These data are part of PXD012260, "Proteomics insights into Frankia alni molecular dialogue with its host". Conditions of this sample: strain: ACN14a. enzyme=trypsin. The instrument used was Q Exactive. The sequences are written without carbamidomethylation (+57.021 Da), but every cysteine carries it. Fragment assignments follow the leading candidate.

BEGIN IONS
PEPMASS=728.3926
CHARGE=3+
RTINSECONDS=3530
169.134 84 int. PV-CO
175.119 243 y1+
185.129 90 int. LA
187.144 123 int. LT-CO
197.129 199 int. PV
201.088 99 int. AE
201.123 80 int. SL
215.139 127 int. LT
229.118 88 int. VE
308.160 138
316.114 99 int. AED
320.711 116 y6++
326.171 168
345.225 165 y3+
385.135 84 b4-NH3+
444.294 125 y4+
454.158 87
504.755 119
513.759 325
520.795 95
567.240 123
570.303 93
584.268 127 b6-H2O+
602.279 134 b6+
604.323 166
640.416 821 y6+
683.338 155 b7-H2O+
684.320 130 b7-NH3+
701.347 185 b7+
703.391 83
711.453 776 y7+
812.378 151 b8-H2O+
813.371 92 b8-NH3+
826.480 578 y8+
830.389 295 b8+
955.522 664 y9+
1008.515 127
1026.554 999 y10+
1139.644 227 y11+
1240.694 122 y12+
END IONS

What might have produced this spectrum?
* QSDASLVELTLAEDAPVVGLR 99%

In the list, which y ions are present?
y1, y3, y4, y6, y7, y8, y9, y10, y11 and y12.